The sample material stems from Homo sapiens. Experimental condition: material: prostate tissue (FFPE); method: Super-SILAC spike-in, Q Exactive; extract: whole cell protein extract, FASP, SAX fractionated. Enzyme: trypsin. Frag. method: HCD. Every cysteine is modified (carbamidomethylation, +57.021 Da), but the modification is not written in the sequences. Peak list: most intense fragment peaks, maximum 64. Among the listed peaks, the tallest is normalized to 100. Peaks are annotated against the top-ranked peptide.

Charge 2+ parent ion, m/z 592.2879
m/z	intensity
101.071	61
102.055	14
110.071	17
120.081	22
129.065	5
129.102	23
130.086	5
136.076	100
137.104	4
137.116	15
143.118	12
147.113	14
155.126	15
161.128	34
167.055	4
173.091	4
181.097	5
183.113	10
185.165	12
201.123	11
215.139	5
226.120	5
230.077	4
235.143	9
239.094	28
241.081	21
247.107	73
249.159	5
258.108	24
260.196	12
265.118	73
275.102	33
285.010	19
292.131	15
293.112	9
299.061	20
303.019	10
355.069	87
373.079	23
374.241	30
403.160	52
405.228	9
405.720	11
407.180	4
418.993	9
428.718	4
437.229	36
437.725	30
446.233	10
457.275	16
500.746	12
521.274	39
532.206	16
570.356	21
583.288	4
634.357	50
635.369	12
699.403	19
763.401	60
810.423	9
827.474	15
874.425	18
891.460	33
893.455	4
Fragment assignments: y(1) = 147.113 | y(2) = 260.196 | y(3) = 374.241 | y(4) = 521.274 | y(5) = 634.357 | y(6) = 763.401 | y(7) = 891.460 | y(7)²⁺ = 446.233 | b(2) = 293.112 | y(1)-H2O = 129.102 | y(1)-NH3 = 130.086 | y(4)-CH4SO = 457.275 | y(5)-CH4SO = 570.356 | y(6)-CH4SO = 699.403 | y(7)-NH3 = 874.425 | y(7)-H2O²⁺ = 437.229 | y(7)-NH3²⁺ = 437.725 | b(2)-H2O = 275.102 | b(3)-H2O = 403.160 | b(4)-H2O = 532.206 | a(1) = 102.055 | a(2) = 265.118 | int(QE) = 258.108 | int(YQ) = 292.131 | immonium Q = 101.071 | immonium Y = 136.076
Proposed peptide: EYQELM[Oxidation]NIK, 0.99
Modified residues: oxidation on M6
Explained intensity: 59%
Backbone bonds with an ion: 7 of 8
Organism: Homo sapiens
Precursor neutral mass: 1182.561 Da
Residues whose order the peaks leave open: E1-Y2